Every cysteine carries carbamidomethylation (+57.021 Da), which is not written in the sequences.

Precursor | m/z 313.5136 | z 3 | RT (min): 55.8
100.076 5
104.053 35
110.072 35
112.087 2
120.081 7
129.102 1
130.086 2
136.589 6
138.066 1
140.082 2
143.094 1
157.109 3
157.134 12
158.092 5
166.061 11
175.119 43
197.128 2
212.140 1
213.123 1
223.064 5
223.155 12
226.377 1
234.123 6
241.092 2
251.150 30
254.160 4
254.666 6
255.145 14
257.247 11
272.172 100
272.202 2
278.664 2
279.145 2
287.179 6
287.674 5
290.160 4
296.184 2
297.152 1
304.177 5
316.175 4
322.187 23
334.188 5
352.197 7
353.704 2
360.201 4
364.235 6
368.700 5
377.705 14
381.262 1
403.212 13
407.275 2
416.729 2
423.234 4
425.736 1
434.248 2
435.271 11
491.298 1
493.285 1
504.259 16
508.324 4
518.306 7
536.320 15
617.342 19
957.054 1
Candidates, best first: {"AIHLTMPR": 0.99}
Modifications: none; Monoisotopic mass: 937.5168 Da; Matched intensity: 80%; Bonds covered: 7 of 7; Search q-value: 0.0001; Source protein: Angiotensinogen (AGT, G7MFR4); Taxon: Macaca mulatta
Peaks accounted for: 175.12 y1 +R, 272.17 y2 +P, 136.59 y2^2, 403.21 y3 +M, 504.26 y4 +T, 617.34 y5 +L, 377.71 y6^2 +H, 434.25 y7^2 +I, 322.19 b3 +AIH, 435.27 b4 +L, 536.32 b5 +T, 157.11 y1-H2O, 158.09 y1-NH3, 254.16 y2-H2O, 255.15 y2-NH3, 368.70 y6-H2O^2, 425.74 y7-NH3^2, 304.18 b3-H2O, 518.31 b5-H2O, 157.13 a2, 407.28 a4, 508.32 a5, 223.16 IH-CO internal, 251.15 IH internal, 334.19 HLT-H2O internal, 352.20 HLT internal, 364.24 IHL internal, 104.05 immonium M, 110.07 immonium H, 112.09 immonium R-NH3

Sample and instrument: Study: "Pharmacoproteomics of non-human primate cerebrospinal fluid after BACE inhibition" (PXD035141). Sample species: Macaca mulatta. Conditions of this sample: material: cerebrospinal fluid. The peptides come from proteins digested with trypsin. MS2 spectra: HCD, acquired on Q Exactive.